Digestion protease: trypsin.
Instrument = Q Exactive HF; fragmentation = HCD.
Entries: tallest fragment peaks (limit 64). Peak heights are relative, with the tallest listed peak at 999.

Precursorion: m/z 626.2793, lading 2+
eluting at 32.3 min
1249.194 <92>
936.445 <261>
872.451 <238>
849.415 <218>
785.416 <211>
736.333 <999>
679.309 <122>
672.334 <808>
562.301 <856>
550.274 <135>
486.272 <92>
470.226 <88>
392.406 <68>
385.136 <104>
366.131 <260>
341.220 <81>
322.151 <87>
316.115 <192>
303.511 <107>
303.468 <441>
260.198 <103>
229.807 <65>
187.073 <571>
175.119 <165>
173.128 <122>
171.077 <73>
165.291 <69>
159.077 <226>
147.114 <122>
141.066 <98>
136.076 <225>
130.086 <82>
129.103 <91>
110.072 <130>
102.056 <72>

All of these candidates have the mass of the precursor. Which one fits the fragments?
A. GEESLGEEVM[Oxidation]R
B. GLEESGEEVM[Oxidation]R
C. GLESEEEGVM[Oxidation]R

The peptide is GEESLGEEVM[Oxidation]R (A). b and y ions that find a matching peak: 9 for A, 5 for B and 3 for C.

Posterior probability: 0.99
Explained peaks:
175.119 y1
322.151 y2
550.274 y4
679.309 y5
736.333 y6
849.415 y7
936.445 y8
187.073 b2
316.115 b3
672.334 y6-CH4SO
785.416 y7-CH4SO
872.451 y8-CH4SO
385.136 b4-H2O
159.077 a2
102.056 imm. E